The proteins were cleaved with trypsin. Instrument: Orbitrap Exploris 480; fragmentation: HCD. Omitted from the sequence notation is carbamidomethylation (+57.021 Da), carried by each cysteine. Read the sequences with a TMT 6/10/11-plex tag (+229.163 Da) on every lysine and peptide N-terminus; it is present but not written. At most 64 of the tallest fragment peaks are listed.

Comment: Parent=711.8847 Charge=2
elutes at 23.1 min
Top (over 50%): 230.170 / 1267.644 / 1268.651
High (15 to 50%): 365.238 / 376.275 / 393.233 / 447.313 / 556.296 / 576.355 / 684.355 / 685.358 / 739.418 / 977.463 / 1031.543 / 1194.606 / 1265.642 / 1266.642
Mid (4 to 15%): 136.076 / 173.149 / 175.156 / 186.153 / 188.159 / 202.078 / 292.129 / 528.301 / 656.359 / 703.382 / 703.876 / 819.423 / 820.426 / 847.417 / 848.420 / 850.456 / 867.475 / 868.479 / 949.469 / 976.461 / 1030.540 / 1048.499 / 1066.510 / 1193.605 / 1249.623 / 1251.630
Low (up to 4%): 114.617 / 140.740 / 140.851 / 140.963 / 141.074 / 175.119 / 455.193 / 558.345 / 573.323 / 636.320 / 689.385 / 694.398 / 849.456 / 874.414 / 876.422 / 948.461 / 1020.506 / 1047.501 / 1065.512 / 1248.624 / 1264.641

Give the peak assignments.
y1	376.275
y2	447.313
y3	576.355
y4	739.418
y5	867.475
y6	1030.540
b1	393.233
b2	556.296
b3	684.355
b4	847.417
b5	976.461
b6	1047.501
y3-H2O	558.345
y5-NH3	850.456
a1	365.238
a2	528.301
a3	656.359
a4	819.423
a5	948.461
int YQY	455.193
Y immonium	136.076
whole tag	230.170

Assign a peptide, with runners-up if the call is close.
1. YYQYEAK	0.99

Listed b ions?
b1, b2, b3, b4, b5 and b6.